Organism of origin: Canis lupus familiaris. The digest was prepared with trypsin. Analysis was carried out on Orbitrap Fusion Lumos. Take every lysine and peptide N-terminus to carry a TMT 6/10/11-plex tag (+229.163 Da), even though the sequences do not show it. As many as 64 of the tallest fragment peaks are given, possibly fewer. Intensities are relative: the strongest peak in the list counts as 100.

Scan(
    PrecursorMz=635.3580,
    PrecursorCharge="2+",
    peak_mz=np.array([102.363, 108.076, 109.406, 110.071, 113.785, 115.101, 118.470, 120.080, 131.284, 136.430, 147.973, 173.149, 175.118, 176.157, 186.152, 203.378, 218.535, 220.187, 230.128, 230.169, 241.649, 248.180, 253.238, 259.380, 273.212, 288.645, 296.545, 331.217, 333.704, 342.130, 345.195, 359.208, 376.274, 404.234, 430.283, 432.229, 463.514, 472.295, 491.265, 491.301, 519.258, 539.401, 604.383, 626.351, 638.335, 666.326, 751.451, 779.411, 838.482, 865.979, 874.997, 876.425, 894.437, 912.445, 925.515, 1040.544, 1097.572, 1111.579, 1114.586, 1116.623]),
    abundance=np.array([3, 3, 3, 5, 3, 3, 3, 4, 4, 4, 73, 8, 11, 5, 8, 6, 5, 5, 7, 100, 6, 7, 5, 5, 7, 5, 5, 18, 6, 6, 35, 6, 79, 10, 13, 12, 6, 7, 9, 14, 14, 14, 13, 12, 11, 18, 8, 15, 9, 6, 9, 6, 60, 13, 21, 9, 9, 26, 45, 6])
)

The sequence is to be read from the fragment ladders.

Precursor: m/z 635.3580; charge: 2+; neutral mass: 1268.701 Da.

With water plus a proton (19.018) as the starting point, the y ladder from the C-terminus reads:
y1 376.274: +357.256 = K(+229.16)
y2 491.301: +115.027 = D
y3 604.383: +113.082 = L/I
y4 751.451: +147.068 = F
y5 838.482: +87.031 = S
y6 925.515: +87.033 = S
The whole peptide (MH+) lies 344.19 above the last y ion, matching D with the terminal +229.16

With a proton (1.007) as the starting point, the b ladder from the N-terminus reads:
b1 345.195: +344.188 = D with the terminal +229.16
b2 432.229: +87.034 = S
b3 519.258: +87.029 = S
b4 666.326: +147.068 = F
b5 779.411: +113.085 = L/I
b6 894.437: +115.026 = D
End of the b ladder to MH+ - H2O: 357.26 = K(+229.16)

The peptide in the match is DSSFLDK, at 1268.702 Da by calculation. The mass differences alone cannot distinguish L from I.

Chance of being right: 0.99
Peak labels: y1 (376.274), y2 (491.301), y3 (604.383), y4 (751.451), y5 (838.482), y6 (925.515), b1 (345.195), b2 (432.229), b3 (519.258), b4 (666.326), b5 (779.411), b6 (894.437), b6-H2O (876.425), a2 (404.234), a3 (491.265), a4 (638.335), p-H2O²⁺ (626.351), immonium F (120.080), tag ion (230.169)